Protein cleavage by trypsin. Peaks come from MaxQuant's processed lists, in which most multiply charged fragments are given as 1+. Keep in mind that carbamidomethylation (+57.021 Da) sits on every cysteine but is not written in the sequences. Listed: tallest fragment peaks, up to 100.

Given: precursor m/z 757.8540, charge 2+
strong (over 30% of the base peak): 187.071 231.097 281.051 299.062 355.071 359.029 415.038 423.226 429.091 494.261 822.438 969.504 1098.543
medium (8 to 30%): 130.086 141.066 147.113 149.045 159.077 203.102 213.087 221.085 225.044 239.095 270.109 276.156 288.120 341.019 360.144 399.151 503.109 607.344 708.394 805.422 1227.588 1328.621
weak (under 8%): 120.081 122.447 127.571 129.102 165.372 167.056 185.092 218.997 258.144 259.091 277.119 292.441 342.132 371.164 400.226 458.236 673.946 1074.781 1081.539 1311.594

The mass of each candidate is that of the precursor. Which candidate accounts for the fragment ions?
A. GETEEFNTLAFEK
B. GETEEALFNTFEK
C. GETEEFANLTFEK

Answer: A
In terms of matched b and y ions, the counts are 12 for A, 9 for B and 10 for C.

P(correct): 99%
Fragment assignments:
y1+ 147.113
y2+ 276.156
y3+ 423.226
y4+ 494.261
y5+ 607.344
y6+ 708.394
y7+ 822.438
y8+ 969.504
y9+ 1098.543
y10+ 1227.588
b2+ 187.071
b3+ 288.120
y1-H2O+ 129.102
y1-NH3+ 130.086
y2-H2O+ 258.144
b3-H2O+ 270.109
b4-H2O+ 399.151
a2+ 159.077
internal ET-CO 203.102
internal ET-H2O 213.087
internal ET 231.097
internal EE 259.091
internal EF 277.119
immonium F 120.081